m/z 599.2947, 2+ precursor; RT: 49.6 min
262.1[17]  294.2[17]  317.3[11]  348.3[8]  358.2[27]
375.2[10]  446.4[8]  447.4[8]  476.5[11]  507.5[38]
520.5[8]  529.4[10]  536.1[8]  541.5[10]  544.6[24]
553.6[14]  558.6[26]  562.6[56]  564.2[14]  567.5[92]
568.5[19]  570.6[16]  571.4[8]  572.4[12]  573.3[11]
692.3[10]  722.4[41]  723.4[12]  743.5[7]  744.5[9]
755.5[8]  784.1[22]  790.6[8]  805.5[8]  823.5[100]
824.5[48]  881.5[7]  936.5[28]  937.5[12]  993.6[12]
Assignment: [Carbamidomethyl]-M[Oxidation]GLTEFEAVK (confidence 85%)
Calculated monoisotopic mass: 1196.5747 Da
Precursor error: +0.1 ppm
Bond coverage: 6 of 9
From protein: Arginine kinase 1 (Argk1, P48610)
Location: 331-340
Observed mass: 1196.575 Da
Annotated peaks:
b2	262.1
y3	317.3
b3	375.2
y4	446.4
y6	722.4
y6 M+1	723.4
y7	823.5
y7 M+1	824.5
b7	881.5
y8	936.5
y8 M+1	937.5
y9	993.6

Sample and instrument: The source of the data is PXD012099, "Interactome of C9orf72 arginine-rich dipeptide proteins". Material from Drosophila melanogaster was analysed. Sample conditions: material: brain (adult neurons); genotype: elavGS-driven polyPR (90-100 repeats) with GSTAP tag; treatment: bait: polyPR; extract: tandem affinity purification (GSTAP). enzyme=trypsin. The instrument in this experiment was LTQ Orbitrap Velos; ions were fragmented by CID. Fragment m/z values are accurate only to about 0.5.